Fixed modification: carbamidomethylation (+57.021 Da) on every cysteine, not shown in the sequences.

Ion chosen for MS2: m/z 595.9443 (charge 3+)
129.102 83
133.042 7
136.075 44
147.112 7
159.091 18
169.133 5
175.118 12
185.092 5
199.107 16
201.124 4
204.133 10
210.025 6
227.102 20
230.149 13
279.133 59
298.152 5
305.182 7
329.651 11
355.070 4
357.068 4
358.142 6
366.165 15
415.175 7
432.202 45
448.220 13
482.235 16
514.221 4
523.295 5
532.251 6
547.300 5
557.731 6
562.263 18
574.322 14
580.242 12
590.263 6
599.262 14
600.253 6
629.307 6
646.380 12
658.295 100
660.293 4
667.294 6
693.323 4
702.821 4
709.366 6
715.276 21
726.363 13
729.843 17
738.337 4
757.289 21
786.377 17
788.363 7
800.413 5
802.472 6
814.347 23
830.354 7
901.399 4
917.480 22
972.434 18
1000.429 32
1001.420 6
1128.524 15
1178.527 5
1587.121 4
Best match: [Formyl]-YHDRDVWKPEPCR
Posterior probability: 0.90
Elemental formula: C78H112N24O23S | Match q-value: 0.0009 | From protein: Collagen alpha-1(I) chain (COL1A1, P02452) | Protein positions: 47-59 | Species: Homo sapiens | Residues the ladder does not order: H2-R4, P9-E10, P11-C12
Ions assigned: 133.042 = immonium C(cam) | 136.075 = immonium Y | 159.091 = immonium W | 175.118 = y1 | 329.651 = y5²⁺ | 358.142 = b5²⁺ | 415.175 = y3-NH3 | 432.202 = y3 | 532.251 = y12³⁺ | 590.263 = p-NH3³⁺ | 600.253 = b4 | 658.295 = y5 | 715.276 = b5 | 814.347 = b6 | 972.434 = a7 | 1000.429 = b7 | 1128.524 = b8

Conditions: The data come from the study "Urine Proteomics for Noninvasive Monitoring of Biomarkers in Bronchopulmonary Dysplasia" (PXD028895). The sample analysed here came from Homo sapiens. Sample conditions: material: urine; time: within 72 hours of birth; extract: MStern Blotting tryptic digest. The proteins underwent trypsin digestion. Spectra were acquired by HCD fragmentation; the instrument was Q Exactive.